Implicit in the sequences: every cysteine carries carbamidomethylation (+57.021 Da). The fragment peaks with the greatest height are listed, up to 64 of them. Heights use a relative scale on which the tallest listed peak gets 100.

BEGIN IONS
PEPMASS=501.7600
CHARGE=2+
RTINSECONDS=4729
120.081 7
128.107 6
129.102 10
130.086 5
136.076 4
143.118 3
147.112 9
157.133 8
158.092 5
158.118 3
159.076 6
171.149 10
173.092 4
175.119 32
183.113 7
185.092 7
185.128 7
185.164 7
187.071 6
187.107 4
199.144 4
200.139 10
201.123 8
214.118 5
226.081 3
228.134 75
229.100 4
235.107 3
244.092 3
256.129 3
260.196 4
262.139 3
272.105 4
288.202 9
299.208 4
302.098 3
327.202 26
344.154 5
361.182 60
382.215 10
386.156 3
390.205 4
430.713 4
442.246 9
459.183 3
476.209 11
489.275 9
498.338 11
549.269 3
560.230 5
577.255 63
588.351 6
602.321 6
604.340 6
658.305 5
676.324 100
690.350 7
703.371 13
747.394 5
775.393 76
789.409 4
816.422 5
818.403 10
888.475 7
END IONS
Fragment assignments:
| m/z | ion |
|---|---|
| 158.092 | y1-NH3 |
| 159.076 | internal-GE-CO |
| 171.149 | internal-VV-CO |
| 175.119 | y1 |
| 183.113 | internal-VT-H2O |
| 187.071 | internal-GE |
| 199.144 | internal-VV |
| 200.139 | a2 |
| 201.123 | internal-VT |
| 228.134 | b2 |
| 299.208 | a3 |
| 302.098 | internal-DGE |
| 327.202 | b3 |
| 344.154 | y3-NH3 |
| 361.182 | y3 |
| 459.183 | y4-NH3 |
| 476.209 | y4 |
| 560.230 | y5-NH3 |
| 577.255 | y5 |
| 676.324 | y6 |
| 775.393 | y7 |
| 888.475 | y8 |
Sequence: [+43.0058]-AIVVTDGER - 99%
Mods: carbamylation on the N-terminus; Elemental formula: C41H71N13O16; Calculated mass: 1001.5142 Da; Intensity explained: 68%; Bond coverage: 7 of 8; Organism: Homo sapiens

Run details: The material is from Homo sapiens. Experimental condition: run type: fraction series; strain: HEK293; material: cells; dose: 250 µg peptide; fraction: 01. Digested with trypsin. Fragmentation type: HCD.